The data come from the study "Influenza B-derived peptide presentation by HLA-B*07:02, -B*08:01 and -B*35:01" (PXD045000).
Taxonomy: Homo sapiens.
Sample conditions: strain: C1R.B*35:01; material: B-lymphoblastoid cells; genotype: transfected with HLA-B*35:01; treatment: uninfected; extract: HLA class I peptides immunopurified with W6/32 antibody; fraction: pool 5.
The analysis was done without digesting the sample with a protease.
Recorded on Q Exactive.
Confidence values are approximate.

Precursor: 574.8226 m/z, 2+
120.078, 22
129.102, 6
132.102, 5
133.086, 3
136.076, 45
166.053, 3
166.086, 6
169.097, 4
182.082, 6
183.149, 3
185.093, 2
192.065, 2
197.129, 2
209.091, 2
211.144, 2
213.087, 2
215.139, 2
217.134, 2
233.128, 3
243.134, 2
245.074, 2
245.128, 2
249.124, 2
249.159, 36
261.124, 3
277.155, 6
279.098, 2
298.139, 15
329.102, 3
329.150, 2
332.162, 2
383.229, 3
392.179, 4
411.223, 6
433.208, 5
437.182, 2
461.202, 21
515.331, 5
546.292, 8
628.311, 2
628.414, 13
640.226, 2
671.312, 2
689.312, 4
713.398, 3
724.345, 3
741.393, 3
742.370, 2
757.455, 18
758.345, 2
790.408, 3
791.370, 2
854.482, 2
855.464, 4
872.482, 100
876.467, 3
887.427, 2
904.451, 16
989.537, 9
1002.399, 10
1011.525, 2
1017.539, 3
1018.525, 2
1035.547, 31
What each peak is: y1 +L = 132.102, y4 +RNL = 515.331, y5 +L = 628.414, y6 +E = 757.455, y7 +D = 872.482, y8 +Y = 1035.547, b2 +LY = 277.155, b3 +D = 392.179, b6 +ELR = 790.408, b7 +N = 904.451, b8 +L = 1017.539, y7-NH3 = 855.464, y8-NH3 = 1018.525, b7-NH3 = 887.427, a2 = 249.159, a8 = 989.537, internal EL-CO = 215.139, internal EL = 243.134, internal YD = 279.098, Y immonium = 136.076
Match: LYDELRNLL, very high, 99%
Molecular formula: C52H85N13O16
Calculated mass: 1147.6237 Da
Precursor error: +6.0 ppm
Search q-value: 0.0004
Protein: Microtubule-associated protein 1S (MAP1S, Q66K74)
Residues the ladder does not order: none